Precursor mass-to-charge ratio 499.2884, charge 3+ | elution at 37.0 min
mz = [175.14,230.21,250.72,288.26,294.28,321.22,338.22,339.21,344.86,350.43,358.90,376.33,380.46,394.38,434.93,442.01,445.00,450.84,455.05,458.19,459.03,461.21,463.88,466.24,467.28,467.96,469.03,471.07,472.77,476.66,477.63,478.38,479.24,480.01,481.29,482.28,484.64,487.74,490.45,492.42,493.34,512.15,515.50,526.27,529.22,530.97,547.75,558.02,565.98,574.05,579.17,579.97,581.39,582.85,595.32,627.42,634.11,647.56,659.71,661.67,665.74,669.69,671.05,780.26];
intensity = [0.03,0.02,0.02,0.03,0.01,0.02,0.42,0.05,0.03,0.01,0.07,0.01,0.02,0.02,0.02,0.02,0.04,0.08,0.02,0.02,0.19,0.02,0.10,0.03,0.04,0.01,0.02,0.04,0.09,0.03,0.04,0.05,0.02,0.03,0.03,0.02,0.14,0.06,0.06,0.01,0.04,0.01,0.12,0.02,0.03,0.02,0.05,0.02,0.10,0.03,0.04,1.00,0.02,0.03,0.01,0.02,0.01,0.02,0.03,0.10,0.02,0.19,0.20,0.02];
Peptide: [+229.1629]-K[+229.1629]EAEIEYR
Match confidence: very high, 99%
PTMs: a TMT 6/10/11-plex tag on the N-terminus and a TMT 6/10/11-plex tag on K1; Formula: C61[13C]8H112N14[15N]2O20; Monoisotopic mass: 1494.8448 Da; Precursor mass error: -0.9 ppm; Explained intensity: 46%; Protein: Proton-coupled zinc antiporter SLC30A9, mitochondrial (SLC30A9, Q6PML9); Order not shown by the fragments: K1-E4
Fragment annotation:
175.14  y1
338.22  y2
467.28  y3
459.03  b4^2+
515.50  b5^2+
579.97  b6^2+
661.67  b7^2+
321.22  y2-17

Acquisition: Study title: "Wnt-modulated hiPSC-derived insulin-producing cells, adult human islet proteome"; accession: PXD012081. The sample was sourced from Homo sapiens. The sample: run type: fraction series; material: hiPSC-derived pancreatic endocrine cells and adult pancreatic islets (mixed in TMT pool); extract: basic pH reversed-phase peptide fraction. For digestion, trypsin was used. Run on Orbitrap Fusion, fragmented with CID. Fragments were measured at unit resolution, so match them within 0.5 m/z.